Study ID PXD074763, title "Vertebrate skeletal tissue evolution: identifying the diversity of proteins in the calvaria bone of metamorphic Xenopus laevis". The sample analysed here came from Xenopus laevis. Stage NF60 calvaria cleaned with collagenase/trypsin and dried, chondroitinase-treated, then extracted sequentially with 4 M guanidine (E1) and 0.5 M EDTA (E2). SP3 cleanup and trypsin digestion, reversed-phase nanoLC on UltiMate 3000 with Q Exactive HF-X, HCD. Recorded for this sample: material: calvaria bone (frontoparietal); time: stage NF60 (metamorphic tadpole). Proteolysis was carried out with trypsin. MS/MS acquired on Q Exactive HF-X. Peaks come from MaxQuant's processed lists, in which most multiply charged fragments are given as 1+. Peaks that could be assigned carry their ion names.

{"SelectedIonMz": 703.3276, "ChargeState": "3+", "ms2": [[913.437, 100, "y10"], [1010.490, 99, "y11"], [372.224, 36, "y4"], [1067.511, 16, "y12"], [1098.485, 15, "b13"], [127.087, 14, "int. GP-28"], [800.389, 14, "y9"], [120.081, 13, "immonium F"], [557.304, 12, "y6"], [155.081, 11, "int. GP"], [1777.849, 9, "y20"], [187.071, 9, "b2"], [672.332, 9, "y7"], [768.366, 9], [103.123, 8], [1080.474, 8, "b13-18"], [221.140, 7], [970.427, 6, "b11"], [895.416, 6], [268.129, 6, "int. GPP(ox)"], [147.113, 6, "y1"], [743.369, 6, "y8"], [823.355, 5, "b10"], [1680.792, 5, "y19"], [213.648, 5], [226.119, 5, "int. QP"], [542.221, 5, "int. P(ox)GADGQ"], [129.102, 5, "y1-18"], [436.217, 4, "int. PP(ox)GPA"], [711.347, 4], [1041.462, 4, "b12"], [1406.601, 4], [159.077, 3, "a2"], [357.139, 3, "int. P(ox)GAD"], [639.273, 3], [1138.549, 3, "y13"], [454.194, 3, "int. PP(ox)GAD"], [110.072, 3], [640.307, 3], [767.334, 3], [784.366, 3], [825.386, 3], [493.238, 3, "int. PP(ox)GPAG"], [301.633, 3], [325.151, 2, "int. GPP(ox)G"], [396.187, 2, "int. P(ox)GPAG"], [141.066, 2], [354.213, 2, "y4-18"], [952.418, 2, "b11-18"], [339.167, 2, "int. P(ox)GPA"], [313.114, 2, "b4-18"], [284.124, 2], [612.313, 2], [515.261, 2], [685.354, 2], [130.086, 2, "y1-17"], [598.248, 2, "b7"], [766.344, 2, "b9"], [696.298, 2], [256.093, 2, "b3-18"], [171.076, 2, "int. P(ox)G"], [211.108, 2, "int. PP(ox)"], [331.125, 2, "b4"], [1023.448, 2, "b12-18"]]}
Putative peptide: GESGPP(ox)GPAGFAGPP(ox)GADGQPGAK, probability 0.70